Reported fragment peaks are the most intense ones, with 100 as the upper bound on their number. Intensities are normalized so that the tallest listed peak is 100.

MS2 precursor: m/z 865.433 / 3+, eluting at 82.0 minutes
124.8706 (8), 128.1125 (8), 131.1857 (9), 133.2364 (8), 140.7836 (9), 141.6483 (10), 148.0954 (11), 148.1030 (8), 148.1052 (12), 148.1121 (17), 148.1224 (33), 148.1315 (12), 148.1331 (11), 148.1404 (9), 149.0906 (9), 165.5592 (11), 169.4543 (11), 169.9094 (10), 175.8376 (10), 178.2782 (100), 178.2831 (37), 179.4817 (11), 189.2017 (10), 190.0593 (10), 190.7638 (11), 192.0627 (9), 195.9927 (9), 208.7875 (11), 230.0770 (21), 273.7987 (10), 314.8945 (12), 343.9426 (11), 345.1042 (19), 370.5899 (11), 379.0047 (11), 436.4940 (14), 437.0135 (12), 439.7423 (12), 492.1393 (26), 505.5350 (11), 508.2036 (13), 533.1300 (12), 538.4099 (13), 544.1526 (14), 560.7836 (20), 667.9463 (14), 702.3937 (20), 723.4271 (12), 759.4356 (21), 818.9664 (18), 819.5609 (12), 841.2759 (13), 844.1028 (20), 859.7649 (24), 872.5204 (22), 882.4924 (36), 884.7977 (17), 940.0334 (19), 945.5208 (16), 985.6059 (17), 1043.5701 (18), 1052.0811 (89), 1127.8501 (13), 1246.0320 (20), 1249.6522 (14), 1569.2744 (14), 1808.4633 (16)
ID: NDDM[Oxidation]PEIGAGNTLQHLLSDIVVAR, probability 90%
Mods: oxidation on M4; Theoretical neutral mass: 2593.2806 Da; Bonds covered: 7 of 23; Species: Bacillus subtilis; Measured neutral mass: 2593.277 Da; Order taken from the database: N1-D2, P5-I7, G8-H15, S18-R24
Peak assignments:
m/z 230.0770: b(2)
m/z 345.1042: b(3)
m/z 492.1393: b(4)
m/z 759.4356: y(7)
m/z 844.1028: precursor-CH4SO+++
m/z 859.7649: precursor-NH3+++
m/z 872.5204: y(8)
m/z 882.4924: y(17)++
m/z 985.6059: y(9)
m/z 1043.5701: y(20)-NH3++
m/z 1052.0811: y(20)++

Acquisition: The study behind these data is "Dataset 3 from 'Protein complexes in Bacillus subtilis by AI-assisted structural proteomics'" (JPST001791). The material is from Bacillus subtilis subsp. subtilis str. 168. The sample: strain: 168; material: cells, soluble proteome; treatment: in-cell crosslinking with DSSO; extract: crosslinked peptides enriched by cation exchange and size exclusion chromatography. Cleaved with trypsin. Data were collected on Orbitrap Fusion Lumos.